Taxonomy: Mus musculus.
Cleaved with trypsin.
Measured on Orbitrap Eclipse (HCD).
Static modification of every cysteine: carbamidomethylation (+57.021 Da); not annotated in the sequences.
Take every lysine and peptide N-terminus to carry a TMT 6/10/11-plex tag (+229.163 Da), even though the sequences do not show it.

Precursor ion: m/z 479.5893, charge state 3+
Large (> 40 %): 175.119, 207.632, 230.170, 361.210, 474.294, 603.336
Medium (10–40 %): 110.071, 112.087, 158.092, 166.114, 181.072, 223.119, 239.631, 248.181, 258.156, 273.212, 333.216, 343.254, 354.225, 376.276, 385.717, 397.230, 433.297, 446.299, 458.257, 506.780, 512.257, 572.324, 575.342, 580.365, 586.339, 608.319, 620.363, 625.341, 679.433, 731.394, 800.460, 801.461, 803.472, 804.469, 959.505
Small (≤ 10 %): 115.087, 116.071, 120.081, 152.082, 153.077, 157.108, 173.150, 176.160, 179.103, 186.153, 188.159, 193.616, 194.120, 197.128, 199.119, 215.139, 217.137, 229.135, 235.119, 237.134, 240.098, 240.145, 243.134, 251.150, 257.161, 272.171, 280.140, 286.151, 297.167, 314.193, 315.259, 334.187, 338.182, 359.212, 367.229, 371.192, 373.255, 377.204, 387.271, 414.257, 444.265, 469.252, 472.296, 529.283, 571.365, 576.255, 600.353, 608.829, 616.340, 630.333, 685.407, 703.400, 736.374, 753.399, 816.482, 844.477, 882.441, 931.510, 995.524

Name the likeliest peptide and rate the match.
1. MLEQLDM[Oxidation]RR 99%

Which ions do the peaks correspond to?
y3-CH4SO++: 207.632
y1: 175.119
intact tag: 230.170
b1: 361.210
b3: 603.336
b2: 474.294
b4: 731.394
precursor-CH4SO+++: 458.257
a1: 333.216
b6: 959.505
a3: 575.342
y3++: 239.631
a2: 446.299
R-NH3 immonium: 112.087
y1-NH3: 158.092
y2++: 166.114
a6: 931.510
y3-CH4SO: 414.257
a4: 703.400
y2-NH3: 314.193
b5: 844.477
internal LEQ: 371.192
a5: 816.482
y4-NH3: 576.255
y1-H2O: 157.108
y4-CH4SO: 529.283

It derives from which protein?
ATP-dependent RNA helicase DDX39A (Ddx39a, Q8VDW0), residues 200 to 208; it is shared, with other genes numbering 1.